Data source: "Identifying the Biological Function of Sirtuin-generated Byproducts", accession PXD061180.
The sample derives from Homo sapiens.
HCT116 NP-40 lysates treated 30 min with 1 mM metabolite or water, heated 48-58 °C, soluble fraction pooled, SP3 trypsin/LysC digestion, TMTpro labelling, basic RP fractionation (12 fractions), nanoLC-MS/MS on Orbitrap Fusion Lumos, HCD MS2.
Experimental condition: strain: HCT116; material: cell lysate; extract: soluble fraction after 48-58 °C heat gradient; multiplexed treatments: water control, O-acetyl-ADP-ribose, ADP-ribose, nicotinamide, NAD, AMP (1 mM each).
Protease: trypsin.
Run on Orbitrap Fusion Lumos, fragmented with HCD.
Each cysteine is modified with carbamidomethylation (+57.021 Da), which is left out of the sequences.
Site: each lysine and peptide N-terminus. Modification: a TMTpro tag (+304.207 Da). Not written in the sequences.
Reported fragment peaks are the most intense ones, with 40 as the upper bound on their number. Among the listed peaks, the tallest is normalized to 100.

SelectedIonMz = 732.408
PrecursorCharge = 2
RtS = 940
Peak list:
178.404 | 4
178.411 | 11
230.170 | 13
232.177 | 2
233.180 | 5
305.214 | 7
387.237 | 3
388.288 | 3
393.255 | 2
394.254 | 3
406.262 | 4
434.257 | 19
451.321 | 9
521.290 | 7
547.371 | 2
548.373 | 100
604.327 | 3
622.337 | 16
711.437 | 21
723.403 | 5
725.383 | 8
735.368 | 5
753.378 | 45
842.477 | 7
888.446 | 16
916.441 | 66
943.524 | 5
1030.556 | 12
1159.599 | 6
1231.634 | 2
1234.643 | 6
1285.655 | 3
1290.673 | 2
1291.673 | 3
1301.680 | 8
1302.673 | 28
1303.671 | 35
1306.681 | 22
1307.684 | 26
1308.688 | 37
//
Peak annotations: 451.321 [y1 +K], 548.373 [y2 +P], 711.437 [y3 +Y], 842.477 [y4 +M], 943.524 [y5 +T], 1030.556 [y6 +S], 434.257 [b1 +E], 521.290 [b2 +S], 622.337 [b3 +T], 753.378 [b4 +M], 916.441 [b5 +Y], 604.327 [b3-H2O], 735.368 [b4-H2O], 406.262 [a1], 725.383 [a4], 888.446 [a5], 723.403 [parent-H2O^2], 305.214 [tag ion]
Proposed sequence: ESTMYPK
Confidence: 99%
Calculated mass: 1462.7987 Da; Share of listed intensity explained: 61%; Bond coverage: 6 of 6; Protein match: Protein RCC2 (RCC2, Q9P258); Location: 416-422; Organism: Homo sapiens; Residues the ladder does not order: none